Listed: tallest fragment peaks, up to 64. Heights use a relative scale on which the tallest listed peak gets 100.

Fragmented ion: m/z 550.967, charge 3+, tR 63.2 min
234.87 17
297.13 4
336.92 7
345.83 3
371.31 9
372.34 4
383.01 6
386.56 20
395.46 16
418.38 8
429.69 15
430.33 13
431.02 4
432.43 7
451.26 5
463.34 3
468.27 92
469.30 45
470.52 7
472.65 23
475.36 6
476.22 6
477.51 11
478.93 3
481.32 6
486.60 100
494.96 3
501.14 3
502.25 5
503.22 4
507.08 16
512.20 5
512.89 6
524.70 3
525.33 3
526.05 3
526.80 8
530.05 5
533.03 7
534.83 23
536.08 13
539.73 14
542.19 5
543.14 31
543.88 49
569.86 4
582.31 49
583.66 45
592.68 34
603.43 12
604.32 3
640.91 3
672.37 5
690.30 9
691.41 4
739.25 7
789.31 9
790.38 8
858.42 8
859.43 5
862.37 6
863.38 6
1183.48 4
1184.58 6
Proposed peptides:
  [TMTpro]-LGQSVS[Phospho]LNPPVR (firm, 99%)
Matched intensity: 62%
Backbone bonds with an ion: 9 of 11
Protein match: GTP-binding protein REM 1 (Rem1, O35929)
Location: 46-57
Fragment ions:
b7-H3PO4^2 486.60
y4 468.27
y5 582.31
b8-H2O^2 583.66
b8^2 592.68
b8-H3PO4^2 543.14
y8-H2O^2 or y8-NH3^2 472.65
y4^2 234.87
b5^2 395.46
b6-H3PO4^2 429.69
y10-H3PO4^2 539.73
b3 603.43
b5 789.31
y3 371.31
b4 690.30
b1 418.38
b6-H3PO4 858.42
y7 862.37
b2 475.36
y8^2 481.32
y4-NH3 451.26
b6-H3PO4 iso1 859.43
b4-H2O 672.37
b4 iso1 691.41
b8 1183.48
b6^2 478.93
y9^2 524.70
b3 iso1 604.32

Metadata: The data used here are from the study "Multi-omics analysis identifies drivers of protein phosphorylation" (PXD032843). Source species: Mus musculus. Conditions of this sample: strain: Collaborative Cross strains (mixed in multiplex); material: kidney; treatment: fasted 6 hours; extract: Fe-NTA phosphopeptide enrichment; multiplexed samples: male and female mice of 58 Collaborative Cross strains plus pooled reference. Enzymatic digestion was performed using trypsin. Tandem mass spectra were obtained by CID. Expect fragment mass errors of up to 0.5 m/z.